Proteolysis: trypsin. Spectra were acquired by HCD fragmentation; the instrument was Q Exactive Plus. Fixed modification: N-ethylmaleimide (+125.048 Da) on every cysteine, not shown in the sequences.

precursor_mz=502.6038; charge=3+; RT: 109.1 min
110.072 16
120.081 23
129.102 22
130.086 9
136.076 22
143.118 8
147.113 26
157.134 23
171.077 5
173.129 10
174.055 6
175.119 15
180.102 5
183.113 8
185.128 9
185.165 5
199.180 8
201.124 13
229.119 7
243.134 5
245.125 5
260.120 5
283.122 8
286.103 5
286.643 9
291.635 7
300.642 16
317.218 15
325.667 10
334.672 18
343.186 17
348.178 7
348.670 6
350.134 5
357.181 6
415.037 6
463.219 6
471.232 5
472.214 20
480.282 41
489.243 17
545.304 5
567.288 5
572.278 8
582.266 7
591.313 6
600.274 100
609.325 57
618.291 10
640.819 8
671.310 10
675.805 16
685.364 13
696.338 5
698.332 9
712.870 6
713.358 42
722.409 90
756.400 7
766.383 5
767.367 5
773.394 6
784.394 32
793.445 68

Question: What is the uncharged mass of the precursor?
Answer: Neutral mass = 3 × (m/z − 1.00728) = 1504.790 Da.

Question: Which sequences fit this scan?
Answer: ERGEQLAIEYGIK
Match probability: 99%
Runners-up: none close

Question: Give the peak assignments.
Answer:
  600.274 b5
  722.409 y6
  793.445 y7
  609.325 y5
  713.358 b6
  480.282 y4
  784.394 b7
  147.113 y1
  157.134 int LA-CO
  136.076 Imm-Y
  129.102 y1-H2O
  472.214 b4
  300.642 b5^2
  317.218 y3
  685.364 a6
  185.128 int LA
  130.086 y1-NH3
  572.278 a5
  582.266 b5-H2O
  348.178 b6-H2O^2
  756.400 a7
  291.635 b5-H2O^2
  357.181 b6^2
  463.219 int IEYG
  348.670 b6-NH3^2
  591.313 y5-H2O
  243.134 int IE
  767.367 b7-NH3
  471.232 int RGEQ
  350.134 int EYG
  696.338 b6-NH3
  766.383 b7-H2O

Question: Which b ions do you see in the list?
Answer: b4, b5, b6 and b7.